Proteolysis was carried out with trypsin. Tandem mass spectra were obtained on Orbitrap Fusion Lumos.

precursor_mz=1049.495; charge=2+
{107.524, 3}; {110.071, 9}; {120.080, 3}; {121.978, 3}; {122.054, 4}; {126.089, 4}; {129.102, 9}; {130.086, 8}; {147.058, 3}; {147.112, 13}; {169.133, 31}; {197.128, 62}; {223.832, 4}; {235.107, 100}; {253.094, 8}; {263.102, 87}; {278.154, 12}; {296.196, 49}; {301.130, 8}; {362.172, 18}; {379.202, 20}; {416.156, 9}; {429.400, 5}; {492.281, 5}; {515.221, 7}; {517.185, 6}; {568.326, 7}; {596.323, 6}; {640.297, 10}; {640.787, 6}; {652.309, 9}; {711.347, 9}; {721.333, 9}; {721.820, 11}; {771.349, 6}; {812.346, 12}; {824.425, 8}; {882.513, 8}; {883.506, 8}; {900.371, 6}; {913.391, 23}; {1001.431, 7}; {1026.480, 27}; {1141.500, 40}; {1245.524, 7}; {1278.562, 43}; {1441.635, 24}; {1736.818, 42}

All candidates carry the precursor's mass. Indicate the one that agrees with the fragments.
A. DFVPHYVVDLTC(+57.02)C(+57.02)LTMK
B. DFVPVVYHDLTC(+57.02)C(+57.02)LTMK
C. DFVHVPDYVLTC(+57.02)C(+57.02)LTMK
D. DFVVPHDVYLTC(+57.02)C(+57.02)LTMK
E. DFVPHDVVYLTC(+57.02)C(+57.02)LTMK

DFVPVVYHDLTC(+57.02)C(+57.02)LTMK (B). In terms of matched b and y ions, the counts are 12 for A, 14 for B, 11 for C, 11 for D and 11 for E.

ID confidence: 99%
Marked peaks:
imm. H 110.07
imm. F 120.08
y1-H2O 129.10
y1-NH3 130.09
y1 147.11
internal VP-CO 169.13
internal VP 197.13
a2 235.11
internal HD 253.09
b2 263.10
y2 278.15
internal VPV 296.20
internal YH 301.13
b3 362.17
y3 379.20
internal YHD 416.16
y4 492.28
internal VYHD 515.22
y5 652.31
internal PVVYHD 711.35
y6 812.35
y7 913.39
y8 1026.48
y9 1141.50
y10 1278.56
y11 1441.64
y14 1736.82